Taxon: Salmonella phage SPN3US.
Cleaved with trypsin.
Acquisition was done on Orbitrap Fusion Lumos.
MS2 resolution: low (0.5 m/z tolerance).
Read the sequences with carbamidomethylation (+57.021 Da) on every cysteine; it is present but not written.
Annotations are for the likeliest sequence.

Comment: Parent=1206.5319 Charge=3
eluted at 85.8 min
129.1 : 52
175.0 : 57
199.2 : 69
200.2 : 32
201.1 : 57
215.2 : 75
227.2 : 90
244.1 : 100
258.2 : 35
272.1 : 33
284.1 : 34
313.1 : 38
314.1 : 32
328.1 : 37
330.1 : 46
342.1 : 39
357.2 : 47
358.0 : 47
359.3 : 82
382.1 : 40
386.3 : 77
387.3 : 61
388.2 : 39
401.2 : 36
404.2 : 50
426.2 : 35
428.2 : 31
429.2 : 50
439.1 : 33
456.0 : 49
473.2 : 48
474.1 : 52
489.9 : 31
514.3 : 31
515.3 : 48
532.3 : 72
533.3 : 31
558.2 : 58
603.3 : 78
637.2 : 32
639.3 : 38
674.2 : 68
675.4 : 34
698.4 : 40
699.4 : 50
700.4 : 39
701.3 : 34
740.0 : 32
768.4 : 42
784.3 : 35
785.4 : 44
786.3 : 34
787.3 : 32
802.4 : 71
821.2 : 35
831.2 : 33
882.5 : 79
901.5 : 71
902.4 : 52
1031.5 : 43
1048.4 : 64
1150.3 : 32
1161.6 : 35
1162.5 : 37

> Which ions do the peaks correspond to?
y3 404.2
y4 532.3
y5 603.3
y6 674.2
y7 802.4
y8 901.5
y10 1161.6
b3 244.1
b5 474.1
b8 831.2
b10 1031.5
y1-H2O 129.1
y4+i 533.3
y6+i 675.4

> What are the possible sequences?
* SGVDDPEMAEIAEECKQECYDLFVQAAQQEK - 99%

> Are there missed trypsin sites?
The peptide has 1, after K16.

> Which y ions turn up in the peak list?
y3, y4, y5, y6, y7, y8 and y10.